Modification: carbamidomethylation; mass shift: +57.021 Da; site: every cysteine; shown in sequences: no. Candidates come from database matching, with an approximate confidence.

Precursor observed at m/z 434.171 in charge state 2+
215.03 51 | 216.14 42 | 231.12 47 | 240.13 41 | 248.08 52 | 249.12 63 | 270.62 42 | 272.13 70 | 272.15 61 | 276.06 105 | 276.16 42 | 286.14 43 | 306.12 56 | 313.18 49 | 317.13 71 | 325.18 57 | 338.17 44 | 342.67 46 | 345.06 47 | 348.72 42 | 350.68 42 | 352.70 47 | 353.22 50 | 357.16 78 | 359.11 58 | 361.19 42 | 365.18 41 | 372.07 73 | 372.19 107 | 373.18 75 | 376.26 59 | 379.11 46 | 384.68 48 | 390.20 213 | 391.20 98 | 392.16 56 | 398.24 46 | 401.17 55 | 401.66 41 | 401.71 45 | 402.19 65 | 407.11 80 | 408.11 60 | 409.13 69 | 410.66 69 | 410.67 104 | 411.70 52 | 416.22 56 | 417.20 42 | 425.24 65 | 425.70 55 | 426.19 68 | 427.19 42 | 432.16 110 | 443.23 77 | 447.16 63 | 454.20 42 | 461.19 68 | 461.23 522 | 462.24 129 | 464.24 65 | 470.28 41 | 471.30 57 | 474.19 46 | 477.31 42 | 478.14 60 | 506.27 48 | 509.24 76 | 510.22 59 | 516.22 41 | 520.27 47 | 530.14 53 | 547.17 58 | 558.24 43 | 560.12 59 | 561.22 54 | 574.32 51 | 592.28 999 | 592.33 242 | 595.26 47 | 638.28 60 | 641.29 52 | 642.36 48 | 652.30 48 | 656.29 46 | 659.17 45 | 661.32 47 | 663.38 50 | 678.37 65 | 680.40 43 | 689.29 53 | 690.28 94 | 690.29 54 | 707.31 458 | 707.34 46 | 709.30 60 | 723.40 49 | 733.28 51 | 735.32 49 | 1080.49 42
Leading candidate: CDMANEK (confidence 0.95)
Monoisotopic mass: 866.3262 Da; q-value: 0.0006; Source protein: Ras-related protein Rab-3 (EDS130_LOCUS4452, A0A813SCE5); Residues: 136-142; Precursor neutral mass: 866.327 Da; Order not shown by the fragments: E6-K7
Marked peaks: 276.06 b2 | 276.16 y2 | 317.13 int MAN | 372.19 y3-H2O | 373.18 y3-NH3 | 379.11 a3 | 390.20 y3 | 407.11 b3 | 432.16 int DMAN | 443.23 y4-H2O | 461.23 y4 | 478.14 b4 | 592.28 y5 | 689.29 y6-H2O | 690.28 y6-NH3 | 707.31 y6

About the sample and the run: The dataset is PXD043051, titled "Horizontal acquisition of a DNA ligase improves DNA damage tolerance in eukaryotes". Sample species: Adineta vaga. Protein cleavage by trypsin. Spectrometer: timsTOF Pro.